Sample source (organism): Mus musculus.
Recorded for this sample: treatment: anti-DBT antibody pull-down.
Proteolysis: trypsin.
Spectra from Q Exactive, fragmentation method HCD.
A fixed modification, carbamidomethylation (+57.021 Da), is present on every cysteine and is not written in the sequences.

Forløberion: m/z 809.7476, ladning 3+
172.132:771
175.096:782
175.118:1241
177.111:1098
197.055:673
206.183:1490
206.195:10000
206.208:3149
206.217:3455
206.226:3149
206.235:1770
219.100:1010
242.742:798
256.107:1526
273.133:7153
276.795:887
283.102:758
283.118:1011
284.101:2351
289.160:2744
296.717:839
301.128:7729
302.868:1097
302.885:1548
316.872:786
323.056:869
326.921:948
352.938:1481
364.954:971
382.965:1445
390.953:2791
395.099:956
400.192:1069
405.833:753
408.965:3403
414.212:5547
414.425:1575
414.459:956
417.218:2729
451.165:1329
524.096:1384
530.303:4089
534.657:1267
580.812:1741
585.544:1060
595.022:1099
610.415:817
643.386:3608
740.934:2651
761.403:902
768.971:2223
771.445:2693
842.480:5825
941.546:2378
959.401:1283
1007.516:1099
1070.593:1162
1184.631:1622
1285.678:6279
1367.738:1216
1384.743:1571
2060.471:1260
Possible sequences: {"NWLLFACHVTNEVAQLIQGGR via the M+1 peak": "strong"}
Elemental formula: C108H168N32O30S | Cleavages seen: 15 of 20 | Neutral mass: 2426.221 Da (M+1 peak)
Peak assignments:
175.118  y1
273.133  a2
283.118  b2-H2O
284.101  b2-NH3
289.160  y3
301.128  b2
400.192  y4-NH3
414.212  b3
417.218  y4
530.303  y5
643.386  y6
761.403  y14++
771.445  y7
842.480  y8
941.546  y9
1070.593  y10
1184.631  y11
1285.678  y12
1384.743  y13